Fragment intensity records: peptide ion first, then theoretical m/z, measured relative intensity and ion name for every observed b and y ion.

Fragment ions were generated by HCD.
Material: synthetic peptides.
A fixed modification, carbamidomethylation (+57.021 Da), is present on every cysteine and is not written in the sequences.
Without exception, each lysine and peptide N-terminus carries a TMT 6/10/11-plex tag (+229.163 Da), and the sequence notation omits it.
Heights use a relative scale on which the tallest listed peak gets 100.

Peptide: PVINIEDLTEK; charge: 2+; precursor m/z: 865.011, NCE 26
376.2757 ... 73 "y1"; 426.2914 ... 57 "b2"; 505.3183 ... 21 "y2"; 539.3754 ... 73 "b3"; 606.3660 ... 25 "y3"; 653.4184 ... 35 "b4"
719.4501 ... 100 "y4"; 766.5024 ... 37 "b5"; 834.4770 ... 36 "y5"; 895.5450 ... 30 "b6"; 963.5196 ... 46 "y6"; 1010.5720 ... 86 "b7"
1076.6036 ... 21 "y7"; 1123.6560 ... 17 "b8"; 1190.6466 ... 59 "y8"; 1224.7037 ... 13 "b9"; 1303.7307 ... 35 "y9"; 1353.7463 ... 28 "b10"
1402.7991 ... 10 "y10"

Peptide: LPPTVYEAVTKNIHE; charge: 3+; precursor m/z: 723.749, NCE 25
148.0604 ... 4 "y1"; 285.1194 ... 89 "y2"; 343.2543 ... 61 "b1"; 398.2034 ... 9 "y3"; 435.2558 ... 4 "y5++"; 485.7796 ... 30 "y6++"
512.2463 ... 27 "y4"; 535.3138 ... 9 "y7++"; 570.8323 ... 14 "y8++"; 635.3536 ... 9 "y9++"; 638.4075 ... 10 "b4"; 716.8853 ... 9 "y10++"
737.4759 ... 43 "b5"; 829.5001 ... 43 "b11++"; 869.5042 ... 11 "y5"; 886.5215 ... 34 "b12++"; 900.5392 ... 4 "b6"; 913.9962 ... 67 "y14++"
943.0636 ... 100 "b13++"; 970.5519 ... 27 "y6"; 1029.5818 ... 7 "b7"; 1069.6204 ... 10 "y7"; 1100.6189 ... 10 "b8"; 1140.6575 ... 6 "y8"
1199.6874 ... 4 "b9"

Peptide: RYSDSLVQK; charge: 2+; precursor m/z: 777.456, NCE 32
376.2757 ... 32 "y1"; 386.2713 ... 18 "b1"; 504.3343 ... 15 "y2"; 589.8220 ... 7 "b8++"; 603.4027 ... 8 "y3"; 751.3936 ... 100 "b4"
803.5188 ... 90 "y5"; 951.5097 ... 4 "b6"; 1005.5778 ... 4 "y7"; 1050.5781 ... 9 "b7"; 1168.6411 ... 13 "y8"; 1178.6367 ... 9 "b8"

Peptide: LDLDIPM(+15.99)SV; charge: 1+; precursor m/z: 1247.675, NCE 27
343.2543 ... 3 "b1"; 449.2065 ... 10 "y4"; 458.2812 ... 8 "b2"; 562.2905 ... 2 "y5"; 571.3653 ... 5 "b3"; 686.3922 ... 54 "b4"
799.4763 ... 100 "b5"; 896.5291 ... 3 "b6"; 1043.5645 ... 3 "b7"; 1130.5964 ... 4 "b8"

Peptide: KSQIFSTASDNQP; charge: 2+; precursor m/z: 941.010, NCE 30
116.0706 ... 4 "y1"; 244.1292 ... 3 "y2"; 358.1721 ... 2 "y3"; 560.2311 ... 2 "y5"; 575.3552 ... 12 "b6++"; 587.4281 ... 9 "b1"
625.8791 ... 19 "b7++"; 661.3976 ... 20 "b8++"; 674.4601 ... 2 "b2"; 704.9136 ... 14 "b9++"; 762.4271 ... 61 "b10++"; 802.5187 ... 8 "b3"
819.4486 ... 58 "b11++"; 883.4779 ... 100 "b12++"; 915.6028 ... 13 "b4"; 1062.6711 ... 10 "b5"; 1149.7032 ... 6 "b6"; 1250.7509 ... 5 "b7"
1321.7880 ... 6 "b8"; 1408.8201 ... 3 "b9"; 1523.8469 ... 5 "b10"; 1637.8899 ... 3 "b11"

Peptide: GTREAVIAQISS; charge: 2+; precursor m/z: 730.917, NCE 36
106.0499 ... 1 "y1"; 193.0819 ... 7 "y2"; 306.1660 ... 1 "y3"; 422.2479 ... 8 "b6++"; 478.7899 ... 14 "b7++"; 514.3085 ... 25 "b8++"
578.3378 ... 100 "b9++"; 634.8798 ... 16 "b10++"; 678.3959 ... 10 "b11++"; 744.4202 ... 1 "b5"; 843.4886 ... 5 "b6"; 956.5726 ... 6 "b7"
1027.6097 ... 11 "b8"; 1155.6683 ... 16 "b9"

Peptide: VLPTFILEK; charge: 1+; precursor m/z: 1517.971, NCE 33
329.2386 ... 50 "b1"; 376.2757 ... 51 "y1"; 442.3227 ... 91 "b2"; 505.3183 ... 32 "y2"; 539.3754 ... 6 "b3"; 618.4024 ... 43 "y3"
640.4232 ... 24 "b4"; 731.4865 ... 21 "y4"; 787.4915 ... 61 "b5"; 878.5549 ... 18 "y5"; 900.5756 ... 71 "b6"; 1013.6597 ... 40 "b7"
1076.6553 ... 100 "y7"; 1142.7023 ... 38 "b8"; 1189.7394 ... 40 "y8"